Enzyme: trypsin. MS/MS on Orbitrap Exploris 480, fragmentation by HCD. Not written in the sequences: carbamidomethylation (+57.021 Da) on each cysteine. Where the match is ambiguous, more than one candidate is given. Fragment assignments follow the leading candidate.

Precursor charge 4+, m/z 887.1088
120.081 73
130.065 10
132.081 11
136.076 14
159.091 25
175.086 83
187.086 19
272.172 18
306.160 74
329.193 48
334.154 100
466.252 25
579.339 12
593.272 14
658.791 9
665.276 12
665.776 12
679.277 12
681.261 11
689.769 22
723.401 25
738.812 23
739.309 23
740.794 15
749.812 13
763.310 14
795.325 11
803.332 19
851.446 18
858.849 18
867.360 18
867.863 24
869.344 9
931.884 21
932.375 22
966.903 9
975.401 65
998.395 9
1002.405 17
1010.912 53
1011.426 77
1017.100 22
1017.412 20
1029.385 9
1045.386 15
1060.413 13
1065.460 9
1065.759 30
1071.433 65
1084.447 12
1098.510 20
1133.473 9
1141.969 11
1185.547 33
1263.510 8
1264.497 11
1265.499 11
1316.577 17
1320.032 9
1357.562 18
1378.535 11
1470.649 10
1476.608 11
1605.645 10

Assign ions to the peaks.
272.172 -> y2, 329.193 -> y3, 466.252 -> y4, 579.339 -> y5, 723.401 -> y7, 851.446 -> y8, 1098.510 -> y10, 1185.547 -> y11, 593.272 -> y11^2, 1316.577 -> y12, 658.791 -> y12^2, 1476.608 -> y13, 738.812 -> y13^2, 1605.645 -> y14, 803.332 -> y14^2, 867.360 -> y15^2, 931.884 -> y16^2, 975.401 -> y17^2, 1010.912 -> y18^2, 1084.447 -> y19^2, 1071.433 -> y29^3, 1133.473 -> y30^3, 334.154 -> b2, 1264.497 -> b11, 1378.535 -> b12, 689.769 -> b12^2, 763.310 -> b13^2, 858.849 -> y15-NH3^2, 1002.405 -> y18-NH3^2, 681.261 -> b12-NH3^2, 306.160 -> a2, 120.081 -> immonium F, 136.076 -> immonium Y, 159.091 -> immonium W, 739.309 -> y13^2+i, 867.863 -> y15^2+i, 1265.499 -> b11+i

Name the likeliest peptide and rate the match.
1) FWYGGCHGNANNFASEQECMSSCQGSLHGPR (99%)

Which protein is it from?
Papilin (PAPLN, O95428), residues 782 to 812.

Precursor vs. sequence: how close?
Computed m/z 887.1120, giving -3.6 ppm error.